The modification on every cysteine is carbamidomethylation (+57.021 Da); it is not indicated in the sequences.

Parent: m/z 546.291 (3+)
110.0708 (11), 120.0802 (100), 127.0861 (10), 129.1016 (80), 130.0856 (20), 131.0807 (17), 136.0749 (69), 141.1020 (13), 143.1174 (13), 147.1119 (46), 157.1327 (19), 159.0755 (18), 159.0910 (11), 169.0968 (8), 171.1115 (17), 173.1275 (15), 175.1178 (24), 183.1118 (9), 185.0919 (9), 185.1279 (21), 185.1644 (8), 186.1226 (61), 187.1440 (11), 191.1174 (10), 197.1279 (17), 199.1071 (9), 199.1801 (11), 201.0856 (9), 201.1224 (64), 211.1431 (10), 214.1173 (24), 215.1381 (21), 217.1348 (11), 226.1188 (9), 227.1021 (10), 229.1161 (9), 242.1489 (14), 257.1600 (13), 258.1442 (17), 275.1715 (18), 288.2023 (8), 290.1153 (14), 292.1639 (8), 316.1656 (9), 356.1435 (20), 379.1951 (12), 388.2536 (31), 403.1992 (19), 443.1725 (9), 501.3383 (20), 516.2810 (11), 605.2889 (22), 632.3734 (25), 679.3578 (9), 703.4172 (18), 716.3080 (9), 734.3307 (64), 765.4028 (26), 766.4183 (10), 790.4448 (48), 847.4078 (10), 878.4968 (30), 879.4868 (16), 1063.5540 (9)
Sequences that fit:
1) KYSPEEISAMILQK, 0.99
Molecular formula: C73H121N17O23S
Calculated monoisotopic mass: 1635.8542 Da
Matched intensity: 44%
Cleavages seen: 11 of 13
Stretches of unproven order: K1-Y2, P4-E5
Peaks accounted for: y1-18 = 129.1016, y1-17 = 130.0856, immonium Y = 136.0749, y1 = 147.1119, y2-18 = 257.1600, y2-17 = 258.1442, y2 = 275.1715, int SAM = 290.1153, b2 = 292.1639, int AMI = 316.1656, int PEE = 356.1435, b3 = 379.1951, y3 = 388.2536, int ISAM = 403.1992, int SPEE = 443.1725, y4 = 501.3383, b5 = 605.2889, y5 = 632.3734, y6 = 703.4172, b6 = 734.3307, y7 = 790.4448, b7 = 847.4078

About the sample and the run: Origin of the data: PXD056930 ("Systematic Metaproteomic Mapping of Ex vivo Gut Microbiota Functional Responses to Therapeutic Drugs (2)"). Sample conditions: organism: human gut metagenome; material: feces (ex vivo cultured gut microbiota). Digest: trypsin. Mass spectrometer Orbitrap Exploris 480, fragmentation HCD.